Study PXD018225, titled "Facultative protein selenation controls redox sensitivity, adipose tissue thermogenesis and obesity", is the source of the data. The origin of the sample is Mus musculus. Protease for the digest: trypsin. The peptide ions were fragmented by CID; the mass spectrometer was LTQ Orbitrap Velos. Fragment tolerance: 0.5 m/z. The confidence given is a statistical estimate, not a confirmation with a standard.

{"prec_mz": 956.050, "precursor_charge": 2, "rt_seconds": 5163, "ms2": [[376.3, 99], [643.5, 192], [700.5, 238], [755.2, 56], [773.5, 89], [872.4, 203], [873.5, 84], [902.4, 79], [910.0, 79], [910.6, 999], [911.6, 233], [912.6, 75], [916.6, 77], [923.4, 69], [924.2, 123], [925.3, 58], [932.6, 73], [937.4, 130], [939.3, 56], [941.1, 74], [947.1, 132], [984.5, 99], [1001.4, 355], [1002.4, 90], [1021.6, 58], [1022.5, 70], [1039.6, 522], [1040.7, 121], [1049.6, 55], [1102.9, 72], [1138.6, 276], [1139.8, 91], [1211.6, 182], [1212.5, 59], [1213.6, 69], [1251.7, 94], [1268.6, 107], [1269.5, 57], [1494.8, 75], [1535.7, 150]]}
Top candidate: M[+15.9949]GLVDQLVEPLGPGIK[+229.1629]
Estimated confidence: confident
Theoretical neutral mass: 1910.0750 Da | Bond coverage: 8 of 15 | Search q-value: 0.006 | From protein: Trifunctional enzyme subunit alpha, mitochondrial (Hadha, Q8BMS1) | Location: 215-230 | Measured neutral mass: 1910.085 Da | Order not fixed by the main ion series: M1-V4, D5-Q6, P10-L11, P13-I15
Peak labels:
- 376.3: y_1
- 643.5: y_4
- 700.5: y_5
- 755.2: b_7-H2O
- 773.5: b_7
- 872.4: b_8
- 873.5: b_8 isotope
- 910.6: y_7
- 911.6: y_7 isotope
- 947.1: parent-H2O^2+
- 984.5: b_9-NH3
- 1001.4: b_9
- 1002.4: b_9 isotope
- 1021.6: y_8-H2O
- 1022.5: y_8-NH3
- 1039.6: y_8
- 1040.7: y_8 isotope
- 1138.6: y_9
- 1139.8: y_9 isotope
- 1211.6: b_11
- 1212.5: b_11 isotope
- 1251.7: y_10
- 1268.6: b_12
- 1269.5: b_12 isotope
- 1494.8: y_12
- 1535.7: b_15